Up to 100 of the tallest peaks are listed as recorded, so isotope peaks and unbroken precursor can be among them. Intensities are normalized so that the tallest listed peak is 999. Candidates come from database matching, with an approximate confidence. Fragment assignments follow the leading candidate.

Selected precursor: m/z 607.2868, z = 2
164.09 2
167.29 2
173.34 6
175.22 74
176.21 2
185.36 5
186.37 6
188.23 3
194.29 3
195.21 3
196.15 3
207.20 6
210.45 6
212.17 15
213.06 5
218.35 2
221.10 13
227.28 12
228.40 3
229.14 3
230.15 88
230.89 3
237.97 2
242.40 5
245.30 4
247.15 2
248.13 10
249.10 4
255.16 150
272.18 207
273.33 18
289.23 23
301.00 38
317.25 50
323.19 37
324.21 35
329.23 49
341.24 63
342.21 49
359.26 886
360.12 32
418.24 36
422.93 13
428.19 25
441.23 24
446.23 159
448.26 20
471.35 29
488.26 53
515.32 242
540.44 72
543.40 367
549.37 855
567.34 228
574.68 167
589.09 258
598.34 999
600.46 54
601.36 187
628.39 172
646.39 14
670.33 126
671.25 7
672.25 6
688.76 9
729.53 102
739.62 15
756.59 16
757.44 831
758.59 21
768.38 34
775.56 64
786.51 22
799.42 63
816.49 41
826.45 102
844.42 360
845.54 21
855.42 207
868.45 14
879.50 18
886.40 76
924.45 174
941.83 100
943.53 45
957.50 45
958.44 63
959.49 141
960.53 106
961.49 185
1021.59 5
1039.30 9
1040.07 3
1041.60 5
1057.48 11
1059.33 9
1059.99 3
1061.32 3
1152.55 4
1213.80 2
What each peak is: 175.22: y1+ +R, 272.18: y2+ +P, 359.26: y3+ +S, 488.26: y4+ +E, 601.36: y5+ +L, 768.38: y6+ +S(+79.97), 317.25: b1+ +(+229.16)-S, 446.23: b2+ +E, 855.42: b5+ +S(+79.97)LE, 255.16: y2-NH3+, 341.24: y3-H2O+, 471.35: y4-NH3+, 670.33: y6-H3PO4+, 799.42: y7-H3PO4+, 428.19: b2-H2O+, 515.32: b3-H3PO4+, 628.39: b4-H3PO4+, 757.44: b5-H3PO4+, 844.42: b6-H3PO4+, 924.45: b6-H2O+, 289.23: a1+, 418.24: a2+, 598.34: precursor-H2O++, 360.12: y3+ isotope, 671.25: y6-H3PO4+ isotope, 758.59: b5-H3PO4+ isotope, 845.54: b6-H3PO4+ isotope
Suggested sequence: (+229.16)-SES(+79.97)LESPR
Probability: 99%
Calculated monoisotopic mass: 1212.5590 Da; Precursor error: +0.0 ppm; Intensity explained: 58%; Taxon: Homo sapiens

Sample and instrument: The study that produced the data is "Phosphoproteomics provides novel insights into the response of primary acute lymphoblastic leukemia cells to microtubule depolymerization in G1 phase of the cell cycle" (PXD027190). Sample species: Homo sapiens. Recorded for this sample: strain: ALL-5 primary acute lymphoblastic leukemia cells; material: cells (G1 phase, elutriated); health: acute lymphoblastic leukemia; medium: Iscove's Modified Dulbecco's Medium with supplements; extract: phosphopeptide enriched (TiO2 and Fe-NTA). Protease used: trypsin. Tandem mass spectra were obtained on Orbitrap Fusion Lumos. Fragments were measured at unit resolution, so match them within 0.5 m/z.